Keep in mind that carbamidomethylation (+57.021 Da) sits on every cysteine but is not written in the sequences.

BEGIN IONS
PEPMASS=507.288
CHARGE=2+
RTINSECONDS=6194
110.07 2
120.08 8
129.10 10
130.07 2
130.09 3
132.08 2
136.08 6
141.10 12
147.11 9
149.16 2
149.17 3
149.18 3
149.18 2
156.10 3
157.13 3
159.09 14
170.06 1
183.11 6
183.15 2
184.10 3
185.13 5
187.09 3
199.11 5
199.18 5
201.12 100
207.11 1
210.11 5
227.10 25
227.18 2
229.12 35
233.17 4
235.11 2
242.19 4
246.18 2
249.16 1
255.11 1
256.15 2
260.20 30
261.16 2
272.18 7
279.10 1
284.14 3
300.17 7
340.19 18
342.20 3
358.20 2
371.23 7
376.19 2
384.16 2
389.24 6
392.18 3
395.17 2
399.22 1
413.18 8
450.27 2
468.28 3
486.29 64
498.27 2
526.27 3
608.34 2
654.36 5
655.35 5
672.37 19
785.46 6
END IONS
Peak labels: y(1)+ +K (147.11), y(2)+ +L (260.20), y(3)+ +E (389.24), y(4)+ +P (486.29), y(5)+ +W (672.37), y(6)+ +L (785.46), b(2)+ +DL (229.12), b(3)+ +L (342.20), y(1)-H2O+ (129.10), y(1)-NH3+ (130.09), y(2)-H2O+ (242.19), y(3)-H2O+ (371.23), y(4)-H2O+ (468.28), y(5)-H2O+ (654.36), y(5)-NH3+ (655.35), a(2)+ (201.12), internal PE-CO (199.11), internal LL-CO (199.18), internal PE (227.10), internal LL (227.18), internal WP-CO (256.15), internal LW-CO (272.18), internal WP (284.14), internal LW (300.17), internal PEL (340.19), internal WPE-H2O (395.17), internal WPE (413.18), internal LWPE (526.27), Imm-W (159.09)
Sequence: DLLWPELK (confidence 99%)
PTMs: none | Molecular formula: C49H76N10O13 | Theoretical neutral mass: 1012.5593 Da | Matched intensity: 80% | Backbone bonds with an ion: 6 of 7 | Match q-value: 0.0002 | Measured neutral mass: 1012.561 Da | Residues the ladder does not order: D1-L2

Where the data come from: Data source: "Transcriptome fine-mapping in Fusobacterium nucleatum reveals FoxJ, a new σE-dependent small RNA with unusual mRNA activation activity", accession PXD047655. The material is from Fusobacterium nucleatum subsp. nucleatum ATCC 23726. The sample: strain: ATCC 23726; material: cells; genome: NZ_CP028109.1. Enzyme used for proteolysis: trypsin. The mass spectrometer used was Orbitrap Fusion, with HCD as the fragmentation method.